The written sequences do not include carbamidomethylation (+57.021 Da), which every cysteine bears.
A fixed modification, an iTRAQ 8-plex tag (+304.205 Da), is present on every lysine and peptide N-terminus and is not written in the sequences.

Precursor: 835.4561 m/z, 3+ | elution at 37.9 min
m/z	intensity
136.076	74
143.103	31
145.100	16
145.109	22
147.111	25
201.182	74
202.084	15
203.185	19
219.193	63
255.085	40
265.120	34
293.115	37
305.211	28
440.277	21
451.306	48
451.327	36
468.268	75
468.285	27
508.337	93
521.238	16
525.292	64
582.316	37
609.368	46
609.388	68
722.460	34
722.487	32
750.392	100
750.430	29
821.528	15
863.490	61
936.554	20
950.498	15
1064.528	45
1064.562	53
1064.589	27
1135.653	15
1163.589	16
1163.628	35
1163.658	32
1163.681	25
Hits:
  YGPQISNVYELDVITGK: 0.99
Modifications: only the fixed ones; Formula: C100[13C]14H182N26[15N]2O34; Precursor mass error: -12.7 ppm; Explained intensity: 50%; Bonds covered: 12 of 16; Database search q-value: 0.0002; Protein match: cytokinin dehydrogenase (Ahy_A01g001621, A0A445ENX5); Protein positions: 200-216; Protein's organism: Arachis hypogaea
Peak assignments:
136.08: immonium Y
305.21: tag ion
440.28: a1
451.33: y1
468.27: b1
508.34: y2
525.29: b2
609.39: y3
722.46: y4
750.39: b4
821.53: y5
863.49: b5
936.55: y6
1064.56: b7
1163.63: b8

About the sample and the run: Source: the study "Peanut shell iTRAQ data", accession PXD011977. Sample source (organism): Arachis hypogaea. The sample: run type: fraction series; material: shell; extract: high-pH reversed-phase peptide fraction; itraq channels: mixed treatment conditions. Protein digestion was performed with trypsin. The measurements were made on TripleTOF 5600.